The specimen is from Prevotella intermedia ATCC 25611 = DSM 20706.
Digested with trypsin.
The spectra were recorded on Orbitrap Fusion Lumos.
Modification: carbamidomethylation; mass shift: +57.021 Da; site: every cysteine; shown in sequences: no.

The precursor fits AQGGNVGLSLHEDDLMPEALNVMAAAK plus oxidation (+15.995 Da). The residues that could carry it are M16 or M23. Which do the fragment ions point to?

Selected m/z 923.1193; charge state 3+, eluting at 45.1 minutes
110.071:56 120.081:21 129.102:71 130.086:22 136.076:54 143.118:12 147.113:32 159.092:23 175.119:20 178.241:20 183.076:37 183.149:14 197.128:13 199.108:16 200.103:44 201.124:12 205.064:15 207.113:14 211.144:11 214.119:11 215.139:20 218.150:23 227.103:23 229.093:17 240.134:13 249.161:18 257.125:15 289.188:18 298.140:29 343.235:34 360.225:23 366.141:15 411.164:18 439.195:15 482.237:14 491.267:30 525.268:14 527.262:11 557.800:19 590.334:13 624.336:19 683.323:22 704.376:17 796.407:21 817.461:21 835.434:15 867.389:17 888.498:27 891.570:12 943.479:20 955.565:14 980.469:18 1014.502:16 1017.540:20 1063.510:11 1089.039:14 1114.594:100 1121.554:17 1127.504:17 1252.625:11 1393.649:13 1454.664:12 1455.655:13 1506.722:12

Position of the modification: M16. Written out: AQGGNVGLSLHEDDLM[Oxidation]PEALNVMAAAK. Fits M16, not M23: y5 at 491.267, y9 at 888.498 and y11 at 1114.594.

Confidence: 0.99
Fragment ions:
147.113,y1 +K
218.150,y2 +A
289.188,y3 +A
360.225,y4 +A
491.267,y5 +M
590.334,y6 +V
704.376,y7 +N
817.461,y8 +L
888.498,y9 +A
1017.540,y10 +E
1114.594,y11 +P
557.800,y11^2
200.103,b2 +AQ
257.125,b3 +G
527.262,b6 +GNV
1506.722,b15
129.102,y1-H2O
130.086,y1-NH3
201.124,y2-NH3
183.076,b2-NH3
411.164,b5-NH3
867.389,b17-NH3^2
199.108,PE-CO internal
214.119,NV internal
227.103,PE internal
229.093,GGN internal
298.140,PEA internal
525.268,PEALN internal
624.336,PEALNV internal
110.071,immonium H